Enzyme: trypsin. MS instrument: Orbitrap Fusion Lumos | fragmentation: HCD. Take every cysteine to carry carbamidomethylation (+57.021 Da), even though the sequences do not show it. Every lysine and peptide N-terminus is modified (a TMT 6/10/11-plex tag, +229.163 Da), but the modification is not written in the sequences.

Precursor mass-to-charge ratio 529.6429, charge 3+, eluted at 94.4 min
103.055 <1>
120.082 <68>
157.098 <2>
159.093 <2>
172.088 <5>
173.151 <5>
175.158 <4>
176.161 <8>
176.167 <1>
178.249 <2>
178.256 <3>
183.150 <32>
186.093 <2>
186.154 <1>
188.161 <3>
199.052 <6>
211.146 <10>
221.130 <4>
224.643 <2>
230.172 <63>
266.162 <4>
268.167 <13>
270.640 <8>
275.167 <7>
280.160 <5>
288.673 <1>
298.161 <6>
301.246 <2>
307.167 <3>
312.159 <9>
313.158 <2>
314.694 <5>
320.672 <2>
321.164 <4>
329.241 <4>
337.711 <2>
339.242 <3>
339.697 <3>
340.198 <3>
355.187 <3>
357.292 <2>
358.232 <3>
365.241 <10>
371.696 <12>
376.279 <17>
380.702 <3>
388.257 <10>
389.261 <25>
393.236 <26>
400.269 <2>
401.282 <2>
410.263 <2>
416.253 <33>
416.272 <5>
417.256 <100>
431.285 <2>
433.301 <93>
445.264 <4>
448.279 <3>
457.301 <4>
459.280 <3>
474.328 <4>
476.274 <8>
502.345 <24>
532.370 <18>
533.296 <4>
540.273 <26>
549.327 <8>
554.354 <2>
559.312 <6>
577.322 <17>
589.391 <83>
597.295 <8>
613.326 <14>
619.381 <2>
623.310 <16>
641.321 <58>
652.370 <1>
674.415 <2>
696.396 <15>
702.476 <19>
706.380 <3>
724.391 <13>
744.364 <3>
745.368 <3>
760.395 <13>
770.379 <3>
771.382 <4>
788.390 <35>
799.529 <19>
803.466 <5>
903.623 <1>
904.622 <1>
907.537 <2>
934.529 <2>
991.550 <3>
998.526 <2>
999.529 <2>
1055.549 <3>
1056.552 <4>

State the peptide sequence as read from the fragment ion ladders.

A neutral mass of 1585.907 Da follows from the precursor at m/z 529.6429 with charge 3+.

y series, read from the C-terminus, starting from water plus a proton (19.018):
y1 376.279: +357.261 = K(+229.16)
y2 433.301: +57.022 = G
y3 532.370: +99.069 = V
y4 589.391: +57.021 = G
y5 702.476: +113.085 = L/I
y6 799.529: +97.053 = P
Delta (MH+ - last y): 787.39 = a gap of unknown composition

b series | from N-terminus | start H+ (1.007):
b1 393.236: +392.229 = Y with the terminal +229.16
b2 540.273: +147.037 = M(+15.99)
b3 641.321: +101.048 = T
b4 788.390: +147.069 = F
b6 998.526: +210.136 = a mass that would fit L/I + P
b7 1055.549: +57.023 = G
Remaining mass between the last b ion and MH+ - H2O: 513.35 = a mass that would fit K(+229.16) + R

The sequence assigned to this spectrum is YM(+15.99)TFPLGVGK, and its computed mass is 1585.894 Da. The steps do not tell L from I, so the letters chosen there are not shown by the ladders.

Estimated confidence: high
Ion assignments:
120.082,imm. F
157.098,int GV
183.150,int PL-CO
211.146,int PL
230.172,whole tag
268.167,int PLG
365.241,a1+
376.279,y1+
393.236,b1+
400.269,y6++
416.272,y2-NH3+
433.301,y2+
476.274,b2-CH4SO+
532.370,y3+
540.273,b2+
577.322,b3-CH4SO+
589.391,y4+
613.326,a3+
623.310,b3-H2O+
641.321,b3+
702.476,y5+
724.391,b4-CH4SO+
760.395,a4+
770.379,b4-H2O+
788.390,b4+
799.529,y6+
934.529,b6-CH4SO+
991.550,b7-CH4SO+
998.526,b6+
999.529,b6+ iso1
1055.549,b7+